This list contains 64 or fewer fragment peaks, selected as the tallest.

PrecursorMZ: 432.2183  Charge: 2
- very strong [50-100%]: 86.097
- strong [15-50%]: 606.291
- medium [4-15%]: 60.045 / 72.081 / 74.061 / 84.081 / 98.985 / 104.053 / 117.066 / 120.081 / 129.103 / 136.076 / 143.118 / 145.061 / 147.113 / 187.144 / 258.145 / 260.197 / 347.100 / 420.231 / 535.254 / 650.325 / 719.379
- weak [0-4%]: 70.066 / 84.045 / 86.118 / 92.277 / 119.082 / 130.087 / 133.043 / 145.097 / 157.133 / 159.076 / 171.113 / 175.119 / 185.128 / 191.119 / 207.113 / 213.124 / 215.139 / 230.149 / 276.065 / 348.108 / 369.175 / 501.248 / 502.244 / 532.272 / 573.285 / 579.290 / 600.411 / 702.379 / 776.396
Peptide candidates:
1. SGLADC[Carbamidomethyl]LK (confidence 0.99)
Modifications: carbamidomethylation on C6 | Formula: C35H62N10O13S | Calculated monoisotopic mass: 862.4219 Da | Precursor mass error: +0.2 ppm | Matched intensity: 75% | Cleavages seen: 7 of 7 | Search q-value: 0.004 | Source protein: ADP/ATP translocase (ANT1, B8BR30) | Position in protein: 150-157 | Neutral mass: 862.422 Da | Residues the ladder does not order: none
Annotated peaks:
ion	m/z
a(1)	60.045
imm(K-NH3)	84.081
imm(L/I)	86.097
a(2)	117.066
y(1)-H2O	129.103
y(1)-NH3	130.087
imm(C(cam))	133.043
int GL-CO	143.118
b(2)	145.061
y(1)	147.113
int LA-CO	157.133
int GL	171.113
int LA	185.128
a(3)	230.149
b(3)	258.145
y(2)	260.197
int DC[Carbamidomethyl]	276.065
int ADC[Carbamidomethyl]	347.100
y(3)	420.231
y(4)	535.254
y(5)	606.291
y(6)	719.379
y(7)	776.396

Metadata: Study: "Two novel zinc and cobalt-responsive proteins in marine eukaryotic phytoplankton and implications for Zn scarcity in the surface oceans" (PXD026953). Log-phase biomass pooled from duplicate cultures; SDS/HEPES lysis, DTT/iodoacetamide, magnetic bead (SP3-like) cleanup, overnight trypsin digestion; reverse-phase LC-MS/MS on a Q Exactive, technical triplicate injections, spectral counting. Sample conditions: organism: Thalassiosira pseudonana; strain: CCMP1335; material: whole cells; treatment: zinc added (no cobalt); time: log phase; medium: EDTA-buffered trace metal seawater medium. Protein digestion was performed with trypsin. Acquired on Q Exactive.